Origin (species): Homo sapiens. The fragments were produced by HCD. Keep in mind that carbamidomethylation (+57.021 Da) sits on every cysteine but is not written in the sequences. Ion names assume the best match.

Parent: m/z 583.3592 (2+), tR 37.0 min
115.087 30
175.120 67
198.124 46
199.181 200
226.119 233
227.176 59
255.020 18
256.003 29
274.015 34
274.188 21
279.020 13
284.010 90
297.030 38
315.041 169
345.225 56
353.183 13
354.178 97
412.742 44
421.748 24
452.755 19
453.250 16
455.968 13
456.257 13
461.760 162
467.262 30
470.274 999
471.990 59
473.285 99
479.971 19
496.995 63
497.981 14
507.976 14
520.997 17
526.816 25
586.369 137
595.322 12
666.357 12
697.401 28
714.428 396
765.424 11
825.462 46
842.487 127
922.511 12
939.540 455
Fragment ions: 175.120 = y1, 274.188 = y2, 345.225 = y3, 473.285 = y4, 586.369 = y5, 714.428 = y6, 842.487 = y7, 421.748 = y7++, 939.540 = y8, 470.274 = y8++, 526.816 = y9++, 227.176 = b2, 456.257 = y4-NH3, 697.401 = y6-NH3, 825.462 = y7-NH3, 922.511 = y8-NH3, 461.760 = y8-NH3++, 199.181 = a2, 198.124 = internal-PQ-CO, 226.119 = internal-PQ, 354.178 = internal-PQQ, 467.262 = internal-LPQQ, 595.322 = internal-PQQIQ, 666.357 = internal-PQQIQA
Ranking:
* LLPQQIQAVR (prob. 99%)
Mods: none | Elemental formula: C52H92N16O14 | Monoisotopic mass: 1164.6979 Da | Error: +5.1 ppm | Intensity explained: 82% | Backbone bonds with an ion: 9 of 9 | Source protein: SUN domain-containing protein 2 (SUN2, Q9UH99) | Protein positions: 441-450